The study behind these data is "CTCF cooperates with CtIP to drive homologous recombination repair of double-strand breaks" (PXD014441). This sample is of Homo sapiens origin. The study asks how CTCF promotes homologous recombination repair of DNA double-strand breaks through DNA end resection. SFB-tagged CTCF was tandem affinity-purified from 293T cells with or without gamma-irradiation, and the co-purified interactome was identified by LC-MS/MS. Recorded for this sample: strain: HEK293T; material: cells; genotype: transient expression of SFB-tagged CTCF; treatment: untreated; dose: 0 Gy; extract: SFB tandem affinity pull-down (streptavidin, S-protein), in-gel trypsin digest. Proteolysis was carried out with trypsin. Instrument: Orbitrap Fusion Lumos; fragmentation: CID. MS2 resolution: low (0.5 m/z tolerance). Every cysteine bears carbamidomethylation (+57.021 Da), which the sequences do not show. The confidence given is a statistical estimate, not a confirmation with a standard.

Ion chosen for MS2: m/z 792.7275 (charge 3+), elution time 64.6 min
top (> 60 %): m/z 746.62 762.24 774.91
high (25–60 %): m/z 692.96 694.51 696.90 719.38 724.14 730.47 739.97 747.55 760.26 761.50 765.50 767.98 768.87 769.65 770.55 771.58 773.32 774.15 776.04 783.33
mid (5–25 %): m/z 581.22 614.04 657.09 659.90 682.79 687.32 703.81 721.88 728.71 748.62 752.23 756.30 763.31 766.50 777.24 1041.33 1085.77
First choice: unidentified